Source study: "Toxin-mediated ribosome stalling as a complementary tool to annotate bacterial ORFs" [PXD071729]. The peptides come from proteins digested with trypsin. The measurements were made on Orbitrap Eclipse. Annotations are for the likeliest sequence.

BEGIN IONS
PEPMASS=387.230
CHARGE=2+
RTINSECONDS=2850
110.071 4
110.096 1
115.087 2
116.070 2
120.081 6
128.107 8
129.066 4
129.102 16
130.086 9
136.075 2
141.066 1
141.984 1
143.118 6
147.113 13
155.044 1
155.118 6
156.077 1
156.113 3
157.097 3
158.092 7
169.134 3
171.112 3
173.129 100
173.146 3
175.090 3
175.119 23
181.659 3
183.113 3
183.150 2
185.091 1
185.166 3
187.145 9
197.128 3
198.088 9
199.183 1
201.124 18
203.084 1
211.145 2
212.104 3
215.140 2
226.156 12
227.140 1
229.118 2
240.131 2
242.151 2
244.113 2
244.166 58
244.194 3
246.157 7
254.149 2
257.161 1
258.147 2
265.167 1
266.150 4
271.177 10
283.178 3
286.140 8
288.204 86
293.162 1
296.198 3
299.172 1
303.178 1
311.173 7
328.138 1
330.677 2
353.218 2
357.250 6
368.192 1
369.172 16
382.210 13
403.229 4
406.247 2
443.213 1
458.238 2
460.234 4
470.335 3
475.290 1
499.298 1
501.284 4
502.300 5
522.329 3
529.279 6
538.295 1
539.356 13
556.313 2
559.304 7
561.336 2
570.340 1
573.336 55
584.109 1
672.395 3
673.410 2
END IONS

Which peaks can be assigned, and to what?
143.118 [int VA-CO]; 158.092 [y1-NH3+]; 171.112 [int VA]; 173.129 [a2+]; 175.119 [y1+]; 183.113 [b2-H2O+]; 201.124 [b2+]; 229.118 [int DL]; 244.166 [a3+]; 254.149 [b3-H2O+]; 271.177 [y2-NH3+]; 286.140 [int AVD]; 288.204 [y2+]; 353.218 [b4-H2O+]; 403.229 [y3+]; 502.300 [y4+]; 556.313 [y5-NH3+]; 573.336 [y5+]

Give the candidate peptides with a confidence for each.
TVAVDLR (0.98)

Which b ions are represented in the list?
b2.

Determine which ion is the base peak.
The identity of the m/z 173.129 peak is a2+: the first 2 residues (TV), charge 1+, minus CO.

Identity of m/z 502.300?
The peak at m/z 502.300 is y4+: the last 4 residues (VDLR), charge 1+.

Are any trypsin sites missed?
No missed cleavages.